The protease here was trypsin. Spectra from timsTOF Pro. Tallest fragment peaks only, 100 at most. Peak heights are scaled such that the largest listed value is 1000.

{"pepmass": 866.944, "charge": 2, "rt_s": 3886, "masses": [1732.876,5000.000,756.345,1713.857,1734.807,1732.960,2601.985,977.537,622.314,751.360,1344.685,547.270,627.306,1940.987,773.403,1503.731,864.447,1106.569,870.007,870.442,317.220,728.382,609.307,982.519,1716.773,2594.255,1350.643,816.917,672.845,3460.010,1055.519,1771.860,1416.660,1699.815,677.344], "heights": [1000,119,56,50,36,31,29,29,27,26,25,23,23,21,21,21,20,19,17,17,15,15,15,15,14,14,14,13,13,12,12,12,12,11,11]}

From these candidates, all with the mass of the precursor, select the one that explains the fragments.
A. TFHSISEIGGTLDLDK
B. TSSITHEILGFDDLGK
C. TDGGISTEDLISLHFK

Answer: B
Matching the b and y ions to the spectrum gives 1 for A, 13 for B and 0 for C.

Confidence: 99%
Labelled peaks:
- y3 +LGK, 317.220
- y5 +DD, 547.270
- y7 +GF, 751.360
- y8 +L, 864.447
- y9 +I, 977.537
- y10 +E, 1106.569
- y11++ +H, 622.314
- y12 +T, 1344.685
- y12++, 672.845
- b6, 627.306
- b7 +E, 756.345
- b9 +IL, 982.519
- b13, 1416.660
- b6-H2O, 609.307
- p, 1732.876